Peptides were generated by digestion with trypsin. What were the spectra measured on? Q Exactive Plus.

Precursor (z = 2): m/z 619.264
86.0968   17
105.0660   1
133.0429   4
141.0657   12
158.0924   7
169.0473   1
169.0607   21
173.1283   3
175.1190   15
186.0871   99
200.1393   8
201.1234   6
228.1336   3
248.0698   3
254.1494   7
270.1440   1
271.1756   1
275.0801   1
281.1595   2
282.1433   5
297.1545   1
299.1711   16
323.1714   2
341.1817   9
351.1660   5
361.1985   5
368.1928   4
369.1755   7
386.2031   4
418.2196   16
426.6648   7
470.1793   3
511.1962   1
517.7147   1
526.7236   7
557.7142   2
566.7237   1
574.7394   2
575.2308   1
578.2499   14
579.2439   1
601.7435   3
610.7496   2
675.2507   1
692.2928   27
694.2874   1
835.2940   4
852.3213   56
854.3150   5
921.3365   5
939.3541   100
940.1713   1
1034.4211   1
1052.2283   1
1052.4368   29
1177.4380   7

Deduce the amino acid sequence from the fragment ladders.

At charge 2+, a precursor m/z of 619.264 gives a neutral mass of 1236.513 Da.

The y ions, taken from the C-terminus, build up from water plus a proton (19.018):
y1 175.1190: +156.1012 = R
y2 361.1985: +186.0795 = W
y3 418.2196: +57.0211 = G
y4 578.2499: +160.0303 = C(+57.02)
y5 692.2928: +114.0429 = N
y6 852.3213: +160.0285 = C(+57.02)
y7 939.3541: +87.0328 = S
y8 1052.4368: +113.0827 = L/I
Remaining mass between the last y ion and MH+: 185.08 = a gap that fits A + N, or G + Q (order open)

b series, read from the N-terminus, starting from a proton (1.007):
b2 186.0871: +185.0798 = a gap that fits A + N, or G + Q (order open)
b3 299.1711: +113.0840 = L/I
b4 386.2031: +87.0320 = S

Putting the steps together: <185.0798>LSC[Carbamidomethyl]NC[Carbamidomethyl]GWR. This is not a full sequence. L is written for L/I.

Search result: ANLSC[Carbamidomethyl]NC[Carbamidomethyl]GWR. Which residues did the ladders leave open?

AN weighs 185.080, for the gap of 185.0798.
Whole peptide: calculated 1236.513 Da, measured 1236.513.

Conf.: 99%
Fragment assignments:
imm(L/I)	86.0968
imm(C(cam))	133.0429
a2	158.0924
b2-NH3	169.0607
internal LS-CO	173.1283
y1	175.1190
b2	186.0871
internal NL-CO	200.1393
internal LS	201.1234
internal NL	228.1336
internal SC[Carbamidomethyl]	248.0698
a3	271.1756
internal C[Carbamidomethyl]N	275.0801
b3-H2O	281.1595
b3-NH3	282.1433
b3	299.1711
y2	361.1985
b4-H2O	368.1928
b4-NH3	369.1755
b4	386.2031
y3	418.2196
y6^2	426.6648
y7^2	470.1793
y8-H2O^2	517.7147
y8^2	526.7236
y9-H2O^2	574.7394
y9-NH3^2	575.2308
y4	578.2499
parent-NH3^2	610.7496
y5	692.2928
y6-NH3	835.2940
y6	852.3213
y7-H2O	921.3365
y7	939.3541
y8-H2O	1034.4211
y8	1052.4368